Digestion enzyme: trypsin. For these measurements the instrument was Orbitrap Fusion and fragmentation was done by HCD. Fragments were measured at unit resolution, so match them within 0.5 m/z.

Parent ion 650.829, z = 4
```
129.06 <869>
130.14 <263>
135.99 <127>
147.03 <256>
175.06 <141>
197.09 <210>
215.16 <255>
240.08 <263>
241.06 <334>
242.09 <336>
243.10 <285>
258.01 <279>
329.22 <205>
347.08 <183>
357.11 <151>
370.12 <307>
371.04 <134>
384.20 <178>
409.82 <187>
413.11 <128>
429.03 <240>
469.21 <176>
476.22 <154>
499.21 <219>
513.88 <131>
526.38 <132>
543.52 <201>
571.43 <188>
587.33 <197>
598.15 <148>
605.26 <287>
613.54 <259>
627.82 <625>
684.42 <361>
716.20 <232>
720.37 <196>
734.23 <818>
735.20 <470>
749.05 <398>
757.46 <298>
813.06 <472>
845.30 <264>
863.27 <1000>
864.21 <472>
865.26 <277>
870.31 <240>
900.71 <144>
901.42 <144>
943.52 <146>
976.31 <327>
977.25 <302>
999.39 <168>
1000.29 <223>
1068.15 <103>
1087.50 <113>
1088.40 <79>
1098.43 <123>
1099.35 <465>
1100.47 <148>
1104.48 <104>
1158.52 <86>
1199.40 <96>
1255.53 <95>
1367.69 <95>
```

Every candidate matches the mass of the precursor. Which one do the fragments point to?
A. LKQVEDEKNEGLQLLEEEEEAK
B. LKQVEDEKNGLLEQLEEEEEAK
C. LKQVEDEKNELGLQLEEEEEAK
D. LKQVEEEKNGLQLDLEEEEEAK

Choice B (LKQVEDEKNGLLEQLEEEEEAK). Matched b and y fragment ions: 14 for A, 21 for B, 17 for C and 15 for D.

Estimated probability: 99%
Peaks accounted for:
147.03 y(1) +K
347.08 y(3) +EA
476.22 y(4) +E
605.26 y(5) +E
734.23 y(6) +E
863.27 y(7) +E
976.31 y(8) +L
1104.48 y(9) +Q
242.09 b(2) +LK
370.12 b(3) +Q
469.21 b(4) +V
598.15 b(5) +E
357.11 b(6)++ +D
571.43 b(10)++
627.82 b(11)++ +L
1367.69 b(12) +L
684.42 b(12)++
749.05 b(13)++ +E
813.06 b(14)++ +Q
129.06 y(1)-H2O
716.20 y(6)-H2O
845.30 y(7)-H2O
735.20 y(6) iso1
864.21 y(7) iso1